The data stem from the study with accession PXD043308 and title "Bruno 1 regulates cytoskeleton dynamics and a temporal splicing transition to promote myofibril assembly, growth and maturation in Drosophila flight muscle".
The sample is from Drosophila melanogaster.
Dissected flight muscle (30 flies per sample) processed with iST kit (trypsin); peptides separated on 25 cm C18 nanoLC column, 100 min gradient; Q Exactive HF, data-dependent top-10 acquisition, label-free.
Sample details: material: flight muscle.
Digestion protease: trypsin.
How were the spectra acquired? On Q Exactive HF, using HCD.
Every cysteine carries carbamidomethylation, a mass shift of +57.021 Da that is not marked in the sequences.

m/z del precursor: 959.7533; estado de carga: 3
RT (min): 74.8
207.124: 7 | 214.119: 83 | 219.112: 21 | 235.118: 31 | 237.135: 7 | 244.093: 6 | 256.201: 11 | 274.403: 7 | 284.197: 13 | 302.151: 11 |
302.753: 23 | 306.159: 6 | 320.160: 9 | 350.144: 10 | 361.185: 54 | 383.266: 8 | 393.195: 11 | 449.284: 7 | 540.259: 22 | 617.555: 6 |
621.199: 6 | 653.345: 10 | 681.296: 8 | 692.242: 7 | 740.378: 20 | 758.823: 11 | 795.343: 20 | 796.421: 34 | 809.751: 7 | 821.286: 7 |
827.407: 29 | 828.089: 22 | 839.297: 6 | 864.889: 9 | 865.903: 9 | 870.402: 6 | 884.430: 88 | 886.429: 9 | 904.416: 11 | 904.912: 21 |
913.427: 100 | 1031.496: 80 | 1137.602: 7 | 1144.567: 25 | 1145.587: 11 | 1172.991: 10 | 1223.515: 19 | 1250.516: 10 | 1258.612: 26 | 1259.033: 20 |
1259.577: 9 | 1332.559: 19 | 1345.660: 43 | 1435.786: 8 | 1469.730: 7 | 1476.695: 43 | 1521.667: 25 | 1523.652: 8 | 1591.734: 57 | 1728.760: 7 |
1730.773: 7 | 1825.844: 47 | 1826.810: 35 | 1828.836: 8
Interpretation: NVFATSSDDDPHDMSNLFGSSLFSMR
Confidence in the match: 99%
Chemical formula: C122H181N33O44S2 | Calculated mass: 2876.2382 Da | Precursor mass error: -0.0 ppm | Bonds covered: 19 of 25 | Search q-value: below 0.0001 | Source protein: Probable cytochrome P450 9f2 (Cyp9f2, Q9VG82) | Protein positions: 105-130 | Organism: Drosophila melanogaster | Order taken from the database: N1-V2, S6-D10, M25-R26
Labelled peaks: 306.159 (y2); 393.195 (y3); 540.259 (y4); 653.345 (y5); 740.378 (y6); 827.407 (y7); 884.430 (y8); 1031.496 (y9); 1144.567 (y10); 1258.612 (y11); 1345.660 (y12); 1476.695 (y13); 1591.734 (y14); 1728.760 (y15); 864.889 (y15²⁺); 1825.844 (y16); 913.427 (y16²⁺); 1172.991 (y21²⁺); 1223.515 (y22²⁺); 1259.033 (y23²⁺); 1332.559 (y24²⁺); 214.119 (b2); 361.185 (b3); 904.416 (y16-H2O²⁺); 904.912 (y16-NH3²⁺); 1250.516 (y23-NH3²⁺); 207.124 (PH-CO internal); 219.112 (FA internal); 235.118 (PH internal); 302.151 (FAT-H2O internal); 320.160 (FAT internal); 350.144 (DPH internal)